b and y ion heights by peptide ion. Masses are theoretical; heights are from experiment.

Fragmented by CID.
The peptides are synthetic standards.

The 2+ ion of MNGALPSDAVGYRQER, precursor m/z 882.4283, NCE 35
246.091 1 b2
303.112 3 b3
304.162 1 y2
374.149 4 b4
432.220 5 y3
487.233 7 b5
489.759 57 y8^2
547.273 3 y9^2
584.286 1 b6
588.321 2 y4
639.315 25 y11^2
671.318 2 b7
695.857 5 y12^2
730.851 2 b14^2
731.376 6 y13^2
751.385 7 y5
759.887 15 y14^2
786.345 17 b8
795.372 2 b15^2
808.406 7 y6
816.908 3 y15^2
857.382 2 b9
907.474 2 y7
956.451 1 b10
978.512 100 y8
1013.472 1 b11
1093.538 1 y9
1176.535 1 b12
1180.571 1 y10
1277.623 12 y11
1332.636 5 b13
1390.707 1 y12
1460.695 2 b14
1461.745 1 y13
1518.766 1 y14
1589.738 17 b15

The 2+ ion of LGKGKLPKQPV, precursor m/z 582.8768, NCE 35
215.139 90 y2
284.676 1 y5^2
299.208 6 b3
341.218 1 y6^2
343.198 7 y3
356.229 9 b4
411.782 20 b8^2
433.777 2 y8^2
471.293 2 y4
475.811 59 b9^2
484.324 27 b5
497.824 21 y9^2
526.335 32 y10^2
568.345 59 y5
597.408 46 b6
681.429 18 y6
809.524 8 y7
822.556 30 b8
866.546 39 y8
950.615 100 b9
994.641 2 y9
1051.662 1 y10

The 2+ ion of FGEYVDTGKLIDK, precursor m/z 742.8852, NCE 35
262.140 14 y2
334.140 15 b3
337.216 2 y6^2
375.224 25 y3
445.253 2 y8^2
488.308 20 y4
497.203 17 b4
499.235 3 b9^2
576.319 33 y10^2
596.271 23 b5
612.319 6 b11^2
616.403 8 y5
640.840 26 y11^2
669.351 35 y12^2
669.832 35 b12^2
673.424 21 y6
711.298 71 b6
774.472 58 y7
812.346 9 b7
869.368 1 b8
889.499 79 y8
988.567 59 y9
997.463 13 b9
1110.547 100 b10
1151.631 17 y10
1223.631 32 b11
1280.673 1 y11
1337.695 4 y12
1338.658 55 b12

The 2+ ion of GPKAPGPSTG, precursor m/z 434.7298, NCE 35
155.081 7 b2
177.087 25 y2
226.137 4 b5^2
264.119 1 y3
283.176 36 b3
303.174 17 b7^2
346.690 10 b8^2
354.214 73 b4
357.693 2 y8^2
361.172 13 y4
397.214 100 b9^2
406.219 9 y9^2
418.193 8 y5
451.266 6 b5
508.288 16 b6
515.246 79 y6
586.283 42 y7
605.341 4 b7
692.373 52 b8
714.378 26 y8
793.420 1 b9

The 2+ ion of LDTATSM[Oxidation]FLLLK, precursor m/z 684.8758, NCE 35
229.118 6 b2
260.197 24 y2
330.166 14 b3
373.281 47 y3
390.738 1 y6^2
401.203 8 b4
486.365 17 y4
502.251 16 b5
520.296 7 y9^2
570.820 92 y10^2
589.283 12 b6
628.334 16 y11^2
633.433 25 y5
736.318 11 b7
780.469 20 y6
867.501 68 y7
883.387 11 b8
968.549 100 y8
996.471 34 b9
1039.586 31 y9
1109.555 37 b10
1140.633 24 y10
1222.639 50 b11
1255.660 4 y11